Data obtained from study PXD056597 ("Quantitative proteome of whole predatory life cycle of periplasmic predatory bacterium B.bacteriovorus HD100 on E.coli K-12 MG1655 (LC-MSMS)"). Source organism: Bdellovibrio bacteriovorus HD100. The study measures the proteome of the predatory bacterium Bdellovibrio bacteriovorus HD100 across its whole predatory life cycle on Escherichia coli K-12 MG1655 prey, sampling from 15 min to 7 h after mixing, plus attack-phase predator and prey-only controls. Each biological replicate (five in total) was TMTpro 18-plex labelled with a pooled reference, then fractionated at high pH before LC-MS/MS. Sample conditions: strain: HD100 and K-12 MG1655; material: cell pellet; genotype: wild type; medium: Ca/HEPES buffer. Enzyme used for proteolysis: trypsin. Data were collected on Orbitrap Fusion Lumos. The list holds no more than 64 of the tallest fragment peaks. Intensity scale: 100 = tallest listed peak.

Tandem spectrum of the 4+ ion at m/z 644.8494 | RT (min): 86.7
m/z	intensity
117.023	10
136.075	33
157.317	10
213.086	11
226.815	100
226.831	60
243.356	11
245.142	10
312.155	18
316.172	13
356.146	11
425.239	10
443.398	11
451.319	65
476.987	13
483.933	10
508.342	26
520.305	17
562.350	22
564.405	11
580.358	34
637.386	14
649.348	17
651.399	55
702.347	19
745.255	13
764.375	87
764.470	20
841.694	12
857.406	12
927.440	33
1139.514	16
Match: [TMTpro]-NTEDYPDVIYNLAIAEK[TMTpro] [confident, 99%]
Molecular formula: C104[13C]14H184N22[15N]4O37 | Calculated mass: 2575.3667 Da | Mass error: +0.7 ppm | Share of listed intensity explained: 54% | Bond coverage: 8 of 16 | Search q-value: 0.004 | Source protein: Soluble lytic murein transglycosylase (Bd2711, Q6MJQ8) | Protein positions: 130-146 | Observed mass: 2575.368 Da
Identified fragments: b4 = 764.375, y1 = 451.319, y3 = 651.399, y2 = 580.358, b5 = 927.440, imm Y = 136.075, y2-H2O = 562.350, internal PDVIYN = 702.347, internal PDV = 312.155, b3 = 649.348, b2 = 520.305, b7 = 1139.514, internal PD = 213.086, internal PDVI = 425.239